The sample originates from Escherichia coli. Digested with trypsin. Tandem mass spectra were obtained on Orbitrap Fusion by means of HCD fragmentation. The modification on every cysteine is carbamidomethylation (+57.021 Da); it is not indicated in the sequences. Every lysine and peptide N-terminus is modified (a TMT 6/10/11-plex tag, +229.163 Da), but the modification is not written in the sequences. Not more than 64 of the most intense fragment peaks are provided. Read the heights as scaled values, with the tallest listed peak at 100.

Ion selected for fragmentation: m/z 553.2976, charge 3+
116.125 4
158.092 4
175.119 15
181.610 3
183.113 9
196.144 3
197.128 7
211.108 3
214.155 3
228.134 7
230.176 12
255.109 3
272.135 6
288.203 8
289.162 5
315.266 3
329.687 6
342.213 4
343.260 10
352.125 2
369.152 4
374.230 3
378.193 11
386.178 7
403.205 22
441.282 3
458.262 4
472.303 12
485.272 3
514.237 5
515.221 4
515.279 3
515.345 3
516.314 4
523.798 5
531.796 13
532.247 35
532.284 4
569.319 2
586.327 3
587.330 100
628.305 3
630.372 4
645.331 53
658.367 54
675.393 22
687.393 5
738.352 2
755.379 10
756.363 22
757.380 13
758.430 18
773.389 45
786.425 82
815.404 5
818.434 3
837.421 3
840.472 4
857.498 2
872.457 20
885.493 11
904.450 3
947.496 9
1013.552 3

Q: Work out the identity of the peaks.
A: 158.092 -> y_1-17 | 175.119 -> y_1 | 228.134 -> int(QV) | 272.135 -> y_2-17 | 289.162 -> y_2 | 315.266 -> a_1 | 343.260 -> b_1 | 378.193 -> y_6-18^2 | 386.178 -> y_3-17 | 403.205 -> y_3 | 472.303 -> b_2 | 514.237 -> y_4-18 | 515.221 -> y_4-17 | 532.247 -> y_4 | 569.319 -> b_3-18 | 587.330 -> b_3 | 628.305 -> y_5-17 | 630.372 -> a_4 | 645.331 -> y_5 | 658.367 -> b_4 | 755.379 -> y_6-18 | 756.363 -> y_6-17 | 758.430 -> a_5 | 773.389 -> y_6 | 786.425 -> b_5 | 857.498 -> a_6 | 872.457 -> y_7 | 885.493 -> b_6 | 1013.552 -> b_7

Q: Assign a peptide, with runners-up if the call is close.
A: LEDAQVQLENNR
How sure: secure, 99%
Close rivals: n/a